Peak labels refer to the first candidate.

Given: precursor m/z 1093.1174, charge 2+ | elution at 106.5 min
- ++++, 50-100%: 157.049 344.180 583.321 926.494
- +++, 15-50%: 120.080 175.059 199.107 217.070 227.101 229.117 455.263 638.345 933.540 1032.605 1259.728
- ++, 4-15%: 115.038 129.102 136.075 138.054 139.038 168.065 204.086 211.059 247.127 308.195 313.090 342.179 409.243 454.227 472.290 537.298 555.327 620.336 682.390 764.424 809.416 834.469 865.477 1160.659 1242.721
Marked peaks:
247.127 y2 +EV
344.180 y3 +P
926.494 y8
764.424 b7
865.477 b8 +T
1160.659 b11 +PVV
1259.728 b12 +V
229.117 y2-18
454.227 y4-18
308.195 int. IPP
342.179 int. PPF
409.243 int. PPLT
455.263 int. PPFL
537.298 int. PPLTQ
583.321 int. PPFLQ
638.345 int. PPLTQT
120.080 imm(F)
Interpretation: NIPPLTQTPVVVPPFLQPEV (confidence 90%)
Elemental formula: C104H165N23O28 | Calculated mass: 2184.2194 Da | Mass error: +0.4 ppm | Explained intensity: 55% | Backbone bonds with an ion: 6 of 19 | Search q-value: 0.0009 | Protein: Beta-casein (CSN2, P02666) | Location: 88-107 | Protein's organism: Bos taurus | Measured neutral mass: 2184.220 Da

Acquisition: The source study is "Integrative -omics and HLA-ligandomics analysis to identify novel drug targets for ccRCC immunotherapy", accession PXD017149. Species sampled: Homo sapiens. Sample conditions: material: tumor tissue; clinical group: clear cell renal cell carcinoma; extract: HLA class II peptides (Tü39 and L243 immunoprecipitation). No digest: the peptides were measured without adding a protease. Recorded with HCD fragmentation (instrument: LTQ Orbitrap).